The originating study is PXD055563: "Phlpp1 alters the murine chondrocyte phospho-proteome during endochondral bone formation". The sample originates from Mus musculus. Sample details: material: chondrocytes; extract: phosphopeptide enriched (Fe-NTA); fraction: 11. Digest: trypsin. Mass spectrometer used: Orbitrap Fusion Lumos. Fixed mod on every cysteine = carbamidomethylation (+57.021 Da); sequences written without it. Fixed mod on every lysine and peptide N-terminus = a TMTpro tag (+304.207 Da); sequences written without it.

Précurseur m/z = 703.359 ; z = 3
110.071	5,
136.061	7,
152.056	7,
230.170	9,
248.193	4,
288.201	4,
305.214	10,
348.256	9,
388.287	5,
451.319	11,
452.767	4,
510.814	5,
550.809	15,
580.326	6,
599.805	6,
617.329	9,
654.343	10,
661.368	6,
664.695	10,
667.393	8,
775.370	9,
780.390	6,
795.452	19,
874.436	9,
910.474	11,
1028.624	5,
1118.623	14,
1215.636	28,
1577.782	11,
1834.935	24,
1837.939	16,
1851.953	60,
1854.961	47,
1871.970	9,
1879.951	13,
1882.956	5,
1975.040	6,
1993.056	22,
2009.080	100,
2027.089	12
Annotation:
451.319  y1
667.393  y3
795.452  y5
910.474  y6
550.809  b7-H3PO4++
1215.636  b8-H3PO4
780.390  b12-H3PO4++
305.214  whole tag
Peptide: RRS(+79.97)AEVDDGASEK
Assignment confidence: probable
Other possibilities: nothing close
Modified residues: phosphorylation on S3
Chemical formula: C71[13C]14H145N22[15N]4O33P
Theoretical neutral mass: 2107.0556 Da
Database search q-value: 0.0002
Protein match: HEAT repeat-containing protein 5A (Heatr5a, Q5PRF0)
Organism: Mus musculus
Precursor neutral mass: 2107.055 Da
Residues whose order the peaks leave open: R1-D7, G9-A10, S11-E12